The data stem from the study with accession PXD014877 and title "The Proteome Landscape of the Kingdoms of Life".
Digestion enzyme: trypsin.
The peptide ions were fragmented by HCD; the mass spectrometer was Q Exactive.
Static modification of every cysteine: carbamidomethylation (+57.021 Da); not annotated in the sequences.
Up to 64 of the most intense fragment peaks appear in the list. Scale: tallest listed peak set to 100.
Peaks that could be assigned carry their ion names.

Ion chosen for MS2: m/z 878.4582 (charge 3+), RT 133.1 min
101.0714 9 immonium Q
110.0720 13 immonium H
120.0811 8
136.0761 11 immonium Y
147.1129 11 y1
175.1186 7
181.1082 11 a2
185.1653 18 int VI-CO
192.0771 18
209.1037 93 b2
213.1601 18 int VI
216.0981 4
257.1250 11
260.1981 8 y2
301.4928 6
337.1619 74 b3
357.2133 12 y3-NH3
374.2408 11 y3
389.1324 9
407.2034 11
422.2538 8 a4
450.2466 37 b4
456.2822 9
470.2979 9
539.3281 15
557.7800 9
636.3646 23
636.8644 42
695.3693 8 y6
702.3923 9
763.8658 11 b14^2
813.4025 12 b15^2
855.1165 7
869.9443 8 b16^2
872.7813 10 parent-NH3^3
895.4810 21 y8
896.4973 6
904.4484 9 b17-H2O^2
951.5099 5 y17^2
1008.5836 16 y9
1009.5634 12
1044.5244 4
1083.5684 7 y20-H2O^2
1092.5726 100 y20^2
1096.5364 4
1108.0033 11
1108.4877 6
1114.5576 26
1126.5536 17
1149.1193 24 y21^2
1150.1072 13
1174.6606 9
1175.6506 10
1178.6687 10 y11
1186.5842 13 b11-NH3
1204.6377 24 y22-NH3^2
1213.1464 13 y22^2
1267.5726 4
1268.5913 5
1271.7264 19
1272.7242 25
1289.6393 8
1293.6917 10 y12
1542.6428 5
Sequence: AHQLPGQLTQEHDAVISLSAYNIK 99%
Modifications: none
Chemical formula: C116H185N33O37
Explained intensity: 62%
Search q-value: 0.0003
Protein: CCM2 scaffolding protein (CCM2, A0A8V1AA01)
Residues: 131-154
Organism: Gallus gallus
Measured neutral mass: 2632.353 Da